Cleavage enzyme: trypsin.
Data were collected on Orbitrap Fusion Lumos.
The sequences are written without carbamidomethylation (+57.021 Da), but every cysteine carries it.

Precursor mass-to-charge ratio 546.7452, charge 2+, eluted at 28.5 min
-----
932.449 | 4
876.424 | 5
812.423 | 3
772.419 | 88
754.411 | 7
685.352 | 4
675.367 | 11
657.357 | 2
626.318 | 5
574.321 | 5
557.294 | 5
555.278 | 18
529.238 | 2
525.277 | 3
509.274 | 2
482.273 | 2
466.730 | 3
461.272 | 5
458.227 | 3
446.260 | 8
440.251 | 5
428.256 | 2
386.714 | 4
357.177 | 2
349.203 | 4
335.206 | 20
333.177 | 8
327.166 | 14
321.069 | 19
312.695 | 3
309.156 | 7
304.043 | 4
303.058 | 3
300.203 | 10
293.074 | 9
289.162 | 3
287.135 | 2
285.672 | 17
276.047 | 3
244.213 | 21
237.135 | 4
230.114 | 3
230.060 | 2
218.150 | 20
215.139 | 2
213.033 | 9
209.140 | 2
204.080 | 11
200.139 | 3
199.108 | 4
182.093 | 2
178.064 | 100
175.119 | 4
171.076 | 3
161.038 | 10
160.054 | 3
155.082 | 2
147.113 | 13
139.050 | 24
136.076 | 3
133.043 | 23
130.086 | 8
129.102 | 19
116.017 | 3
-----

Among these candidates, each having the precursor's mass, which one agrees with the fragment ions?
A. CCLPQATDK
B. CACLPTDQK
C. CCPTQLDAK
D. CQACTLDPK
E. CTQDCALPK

Best fit: C

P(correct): 0.99
Assignments: 129.102 = y1-H2O | 130.086 = y1-NH3 | 133.043 = a1 | 147.113 = y1 | 200.139 = y2-H2O | 218.150 = y2 | 293.074 = a2 | 303.058 = b2-H2O | 309.156 = PTQ-H2O internal | 321.069 = b2 | 327.166 = PTQ internal | 333.177 = y3 | 357.177 = QLD internal | 386.714 = y7 2+ | 440.251 = PTQL internal | 446.260 = y4 | 458.227 = TQLD internal | 466.730 = y8 2+ | 555.278 = PTQLD internal | 557.294 = y5-NH3 | 574.321 = y5 | 626.318 = PTQLDA internal | 657.357 = y6-H2O | 675.367 = y6 | 754.411 = y7-H2O | 772.419 = y7 | 932.449 = y8